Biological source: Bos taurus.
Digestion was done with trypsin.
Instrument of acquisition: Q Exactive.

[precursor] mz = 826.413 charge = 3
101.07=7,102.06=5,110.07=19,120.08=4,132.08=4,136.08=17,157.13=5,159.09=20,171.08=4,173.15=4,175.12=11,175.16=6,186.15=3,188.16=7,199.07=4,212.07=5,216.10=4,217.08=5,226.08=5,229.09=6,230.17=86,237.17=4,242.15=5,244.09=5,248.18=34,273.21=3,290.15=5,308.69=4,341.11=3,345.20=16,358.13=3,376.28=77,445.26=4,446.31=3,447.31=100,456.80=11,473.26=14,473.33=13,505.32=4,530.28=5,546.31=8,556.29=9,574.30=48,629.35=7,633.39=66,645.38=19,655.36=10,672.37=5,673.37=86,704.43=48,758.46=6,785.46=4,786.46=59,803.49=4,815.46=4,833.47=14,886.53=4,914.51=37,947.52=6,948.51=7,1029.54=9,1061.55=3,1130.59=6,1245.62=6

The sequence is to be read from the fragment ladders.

In neutral form, the 3+ precursor at m/z 826.413 has a mass of 2476.217 Da.

y-ion ladder, read starting at the C-terminus, from H2O plus a proton (19.018):
y1 376.28: +357.26 = K(+229.16)
y2 447.31: +71.03 = A
y3 633.39: +186.08 = W
y4 704.43: +71.04 = A
y5 833.47: +129.04 = E
y6 947.52: +114.05 = N
y7 1061.55: +114.03 = N
Remaining mass between the last y ion and MH+: 1415.67 = a stretch that the mass alone does not identify

The b ladder begins at 1.007 (a proton) and is read from the N-terminus:
b1 345.20: +344.19 = D with the terminal +229.16
b2 473.26: +128.06 = Q
b3 574.30: +101.04 = T
b4 673.37: +99.07 = V
b5 786.46: +113.09 = L/I
b6 914.51: +128.05 = Q
b7 1029.54: +115.03 = possibly D
b8 1130.59: +101.05 = T
b9 1245.62: +115.03 = D

Given the precursor mass, the b ion at 1245.62 and the y ion at 1061.55 break bonds that are 171.06 apart: a gap (could be G + N, in either order)

That gives (tmt)-DQTVLQ<gap 115.03>TD<gap 171.06>NNEAWAK(tmt); these steps do not settle the rest. Each L may be isoleucine.

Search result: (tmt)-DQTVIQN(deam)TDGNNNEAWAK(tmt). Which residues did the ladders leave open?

Gap 115.03 -> N(deam) (115.027)
Gap 171.06 -> GN (171.064)
Its calculated mass is 2476.224 Da, and the precursor gives 2476.217.

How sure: confident, 99%
What each peak is: y(1)+ = 376.28 | y(2)+ = 447.31 | y(3)+ = 633.39 | y(4)+ = 704.43 | y(5)+ = 833.47 | y(6)+ = 947.52 | y(7)+ = 1061.55 | b(1)+ = 345.20 | b(2)+ = 473.26 | b(3)+ = 574.30 | b(4)+ = 673.37 | b(5)+ = 786.46 | b(6)+ = 914.51 | b(7)+ = 1029.54 | b(8)+ = 1130.59 | b(9)+ = 1245.62 | y(3)-NH3++ = 308.69 | y(5)-H2O+ = 815.46 | b(3)-H2O+ = 556.29 | b(4)-H2O+ = 655.36 | a(2)+ = 445.26 | a(3)+ = 546.31 | a(4)+ = 645.38 | a(5)+ = 758.46 | a(6)+ = 886.53 | int. N(deam)T-H2O = 199.07 | int. QN(deam)-CO = 216.10 | int. N(deam)T = 217.08 | int. NN = 229.09 | int. IQ = 242.15 | int. QN(deam) = 244.09 | int. NNE = 358.13 | immonium Q = 101.07 | immonium E = 102.06 | immonium W = 159.09 | tag ion = 230.17